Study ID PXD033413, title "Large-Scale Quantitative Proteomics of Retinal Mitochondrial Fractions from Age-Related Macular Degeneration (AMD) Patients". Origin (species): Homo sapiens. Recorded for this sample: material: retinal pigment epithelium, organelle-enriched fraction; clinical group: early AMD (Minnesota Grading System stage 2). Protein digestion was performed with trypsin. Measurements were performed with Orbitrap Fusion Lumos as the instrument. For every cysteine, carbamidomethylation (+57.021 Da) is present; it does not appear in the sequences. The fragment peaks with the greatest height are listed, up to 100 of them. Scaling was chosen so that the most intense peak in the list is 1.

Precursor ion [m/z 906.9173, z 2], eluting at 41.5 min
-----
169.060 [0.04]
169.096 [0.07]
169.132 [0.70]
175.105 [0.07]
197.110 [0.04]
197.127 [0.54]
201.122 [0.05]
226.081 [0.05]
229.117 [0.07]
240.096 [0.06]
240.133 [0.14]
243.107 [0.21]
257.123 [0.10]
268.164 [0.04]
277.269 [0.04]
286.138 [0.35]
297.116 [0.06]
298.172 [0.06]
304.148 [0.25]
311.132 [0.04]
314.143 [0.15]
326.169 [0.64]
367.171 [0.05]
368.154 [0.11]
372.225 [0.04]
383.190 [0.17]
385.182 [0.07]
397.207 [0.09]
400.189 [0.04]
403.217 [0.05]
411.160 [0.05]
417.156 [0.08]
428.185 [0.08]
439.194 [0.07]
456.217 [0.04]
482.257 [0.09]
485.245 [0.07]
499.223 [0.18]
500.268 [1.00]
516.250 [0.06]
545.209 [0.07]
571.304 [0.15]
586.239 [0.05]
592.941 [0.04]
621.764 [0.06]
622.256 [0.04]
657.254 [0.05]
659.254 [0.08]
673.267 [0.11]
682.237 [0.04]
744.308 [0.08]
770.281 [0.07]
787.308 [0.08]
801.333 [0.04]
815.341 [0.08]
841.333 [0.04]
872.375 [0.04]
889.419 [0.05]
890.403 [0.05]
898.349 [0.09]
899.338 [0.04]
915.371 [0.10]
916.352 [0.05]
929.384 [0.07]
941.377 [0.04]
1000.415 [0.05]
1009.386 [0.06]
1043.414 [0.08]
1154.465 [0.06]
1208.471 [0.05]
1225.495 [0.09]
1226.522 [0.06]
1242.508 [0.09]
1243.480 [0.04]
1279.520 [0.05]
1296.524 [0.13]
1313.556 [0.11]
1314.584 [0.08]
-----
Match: NQANACQQQQAAPVEGV - 99%
Modified residues: only the fixed ones | Formula: C72H117N25O28S | Theoretical neutral mass: 1811.8221 Da | Bonds covered: 13 of 16 | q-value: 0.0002 | From protein: Spectrin alpha chain, erythrocytic 1 (SPTA1, P02549) | Taxon: Homo sapiens | Neutral mass: 1811.820 Da | Termini: one end was not made by the enzyme | Residues whose order the peaks leave open: N1-Q2, Q10-A11, G16-V17
Peak assignments:
175.105: y2+
304.148: y3+
403.217: y4+
500.268: y5+
571.304: y6+
243.107: b2+
314.143: b3+
428.185: b4+
499.223: b5+
659.254: b6+
787.308: b7+
915.371: b8+
1043.414: b9+
1242.508: b11+
1313.556: b12+
286.138: y3-H2O+
482.257: y5-H2O+
226.081: b2-NH3+
297.116: b3-NH3+
411.160: b4-NH3+
770.281: b7-NH3+
898.349: b8-NH3+
1154.465: b10-NH3+
1225.495: b11-NH3+
1296.524: b12-NH3+
400.189: a4+
169.096: int AP
169.132: int PV-CO
197.127: int PV
201.122: int VE-CO
229.117: int VE
240.133: int AAP
257.123: int QQ
268.164: int APV
326.169: int PVE
383.190: int PVEG
385.182: int QQQ
397.207: int APVE
456.217: int QQQA
545.209: int CQQQ